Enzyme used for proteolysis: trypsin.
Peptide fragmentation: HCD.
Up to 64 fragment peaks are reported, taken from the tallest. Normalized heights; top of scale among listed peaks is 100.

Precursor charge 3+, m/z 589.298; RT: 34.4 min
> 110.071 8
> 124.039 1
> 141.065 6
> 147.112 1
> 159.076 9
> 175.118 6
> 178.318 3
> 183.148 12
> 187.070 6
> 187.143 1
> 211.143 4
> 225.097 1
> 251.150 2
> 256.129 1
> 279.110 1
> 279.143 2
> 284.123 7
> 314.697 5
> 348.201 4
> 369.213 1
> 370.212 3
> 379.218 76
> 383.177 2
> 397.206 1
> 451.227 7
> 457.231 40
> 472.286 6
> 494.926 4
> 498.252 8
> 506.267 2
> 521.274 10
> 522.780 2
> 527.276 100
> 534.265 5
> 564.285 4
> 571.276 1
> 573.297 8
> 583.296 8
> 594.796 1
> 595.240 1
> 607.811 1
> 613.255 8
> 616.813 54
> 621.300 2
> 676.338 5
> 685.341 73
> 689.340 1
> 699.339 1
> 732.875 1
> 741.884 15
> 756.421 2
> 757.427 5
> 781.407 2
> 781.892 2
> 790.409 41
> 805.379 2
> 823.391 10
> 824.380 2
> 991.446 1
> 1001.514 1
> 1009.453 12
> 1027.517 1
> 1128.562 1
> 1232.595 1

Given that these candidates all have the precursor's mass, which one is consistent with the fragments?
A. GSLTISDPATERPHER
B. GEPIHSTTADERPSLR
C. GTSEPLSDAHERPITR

Final answer: B, GEPIHSTTADERPSLR.

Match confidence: 99%
Peak annotations: 110.071 -> Imm-H | 159.076 -> a2 | 175.118 -> y1 | 183.148 -> internal PI-CO | 187.070 -> b2 | 211.143 -> internal PI | 225.097 -> internal HS | 251.150 -> internal IH | 256.129 -> a3 | 284.123 -> b3 | 314.697 -> y5^2 | 348.201 -> internal PIH | 369.213 -> a4 | 370.212 -> y6-H2O^2 | 379.218 -> y6^2 | 397.206 -> b4 | 472.286 -> y4 | 494.926 -> y13^3 | 506.267 -> a5 | 527.276 -> y14^3 | 534.265 -> b5 | 573.297 -> y10^2 | 583.296 -> precursor-H2O^3 | 607.811 -> y11-H2O^2 | 616.813 -> y11^2 | 621.300 -> b6 | 676.338 -> y12-H2O^2 | 685.341 -> y12^2 | 732.875 -> y13-H2O^2 | 741.884 -> y13^2 | 757.427 -> y6 | 781.407 -> y14-H2O^2 | 781.892 -> y14-NH3^2 | 790.409 -> y14^2 | 805.379 -> b8-H2O | 823.391 -> b8 | 991.446 -> b10-H2O | 1009.453 -> b10 | 1027.517 -> y9-NH3 | 1128.562 -> y10-NH3